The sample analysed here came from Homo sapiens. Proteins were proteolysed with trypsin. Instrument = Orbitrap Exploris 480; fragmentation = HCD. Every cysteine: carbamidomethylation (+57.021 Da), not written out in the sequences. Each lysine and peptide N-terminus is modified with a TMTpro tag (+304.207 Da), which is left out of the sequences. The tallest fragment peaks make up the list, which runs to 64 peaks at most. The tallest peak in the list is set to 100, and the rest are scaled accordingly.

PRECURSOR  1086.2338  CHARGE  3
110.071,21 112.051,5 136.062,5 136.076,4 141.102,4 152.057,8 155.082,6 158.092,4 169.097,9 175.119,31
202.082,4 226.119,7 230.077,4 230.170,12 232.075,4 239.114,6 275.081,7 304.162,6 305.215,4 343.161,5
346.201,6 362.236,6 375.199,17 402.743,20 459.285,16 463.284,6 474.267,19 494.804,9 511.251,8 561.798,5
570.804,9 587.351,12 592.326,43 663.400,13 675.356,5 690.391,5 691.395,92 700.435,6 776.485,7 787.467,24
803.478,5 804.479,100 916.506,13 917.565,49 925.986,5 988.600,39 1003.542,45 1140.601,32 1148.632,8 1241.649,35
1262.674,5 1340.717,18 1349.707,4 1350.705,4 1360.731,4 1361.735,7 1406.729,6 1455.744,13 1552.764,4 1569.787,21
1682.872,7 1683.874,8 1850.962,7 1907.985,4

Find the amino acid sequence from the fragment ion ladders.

The precursor at m/z 1086.2338, charge 3+, has a neutral mass of 3255.680 Da.

y series from the C-terminal end, starting value H2O + H+ (19.018):
y1 175.119: +156.101 = R
y2 304.162: +129.043 = E
y3 375.199: +71.037 = A
y4 474.267: +99.068 = V
y5 587.351: +113.084 = L/I
y6 700.435: +113.084 = L/I
y7 787.467: +87.032 = S
y8 916.506: +129.039 = E
y9 1003.542: +87.036 = S
y10 1140.601: +137.059 = H
y11 1241.649: +101.048 = T
y12 1340.717: +99.068 = V
y13 1455.744: +115.027 = D
y14 1569.787: +114.043 = N
y15 1682.872: +113.085 = L/I
y17 1850.962: +168.090 = a gap (could be A + P, in either order)
y18 1907.985: +57.023 = G
Gap between the last y ion and the whole peptide (MH+): 1348.70 = an unassigned stretch

From a start of one proton (1.007), the b ions read from the N-terminal end:
b1 362.236: +361.229 = G with the terminal +304.21
b2 463.284: +101.048 = T
b3 592.326: +129.042 = E
b4 691.395: +99.069 = V
b5 804.479: +113.084 = L/I
b6 917.565: +113.086 = L/I
b7 988.600: +71.035 = A
b8 1148.632: +160.032 = C(+57.02)
b9 1262.674: +114.042 = N
b10 1349.707: +87.033 = S
b11 1406.729: +57.022 = G

Reading, N- to C-terminus: GTEVLLACNSG<gap 168.090>LNDVTHSESLLVAER (unresolved stretches are given as masses). Read L as L or I.

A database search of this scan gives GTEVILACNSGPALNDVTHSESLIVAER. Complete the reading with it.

The gap of 168.090 is PA, calculated 168.090.
Peptide mass: 3255.673 Da (calculated).

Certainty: 0.99
Peaks accounted for: y1 175.119; y2 304.162; y3 375.199; y4 474.267; y5 587.351; y6 700.435; y7 787.467; y8 916.506; y9 1003.542; y10 1140.601; y10++ 570.804; y11 1241.649; y12 1340.717; y13 1455.744; y14 1569.787; y15 1682.872; y17 1850.962; y17++ 925.986; y18 1907.985; b1 362.236; b2 463.284; b3 592.326; b4 691.395; b5 804.479; b6 917.565; b7 988.600; b8 1148.632; b9 1262.674; b10 1349.707; b11 1406.729; y1-NH3 158.092; y10-H2O++ 561.798; y14-NH3 1552.764; a4 663.400; a5 776.485; int. PA-CO 141.102; int. GP 155.082; int. PA 169.097; int. NS 202.082; int. GPA 226.119; int. ND 230.077; int. AC 232.075; int. TH 239.114; int. CN 275.081; int. LND 343.161; int. PALND 511.251; immonium H 110.071; tag ion 305.215; b10 isotope 1350.705; y15 isotope 1683.874